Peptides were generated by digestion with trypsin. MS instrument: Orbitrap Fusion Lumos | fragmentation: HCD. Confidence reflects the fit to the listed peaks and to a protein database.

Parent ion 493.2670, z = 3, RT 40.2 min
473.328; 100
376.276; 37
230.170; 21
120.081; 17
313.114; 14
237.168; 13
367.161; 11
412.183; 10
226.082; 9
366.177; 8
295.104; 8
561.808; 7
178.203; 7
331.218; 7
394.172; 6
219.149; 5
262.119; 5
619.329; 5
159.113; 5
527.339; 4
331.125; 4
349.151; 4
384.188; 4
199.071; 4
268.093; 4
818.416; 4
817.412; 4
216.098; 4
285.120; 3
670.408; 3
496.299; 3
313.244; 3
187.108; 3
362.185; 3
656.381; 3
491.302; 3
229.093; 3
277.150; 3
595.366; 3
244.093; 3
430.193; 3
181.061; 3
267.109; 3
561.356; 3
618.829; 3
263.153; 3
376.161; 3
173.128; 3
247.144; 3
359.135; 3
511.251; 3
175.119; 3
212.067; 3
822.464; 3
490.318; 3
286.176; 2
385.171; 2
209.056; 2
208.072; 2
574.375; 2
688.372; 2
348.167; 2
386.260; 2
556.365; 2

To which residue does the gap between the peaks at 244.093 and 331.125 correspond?
Observed 87.032, residue mass 87.032, matched to serine (S).

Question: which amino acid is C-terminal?
Lysine, written K.

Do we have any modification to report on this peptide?
Yes. Modification list: a TMT 6/10/11-plex tag on K11.

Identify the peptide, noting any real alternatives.
ENSVVFNNTPK[TMT6plex] (very strong, 99%)

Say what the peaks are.
376.276 is y1 | 473.328 is y2 | 237.168 is y2++ | 574.375 is y3 | 244.093 is b2 | 331.125 is b3 | 430.193 is b4 | 556.365 is y3-H2O | 670.408 is y4-H2O | 226.082 is b2-H2O | 313.114 is b3-H2O | 412.183 is b4-H2O | 511.251 is b5-H2O | 216.098 is a2 | 159.113 is int(SV-CO) | 187.108 is int(SV) | 219.149 is int(VF-CO) | 229.093 is int(NN) | 247.144 is int(VF) | 262.119 is int(FN) | 286.176 is int(SVV) | 376.161 is int(FNN) | 120.081 is F immonium | 230.170 is tag ion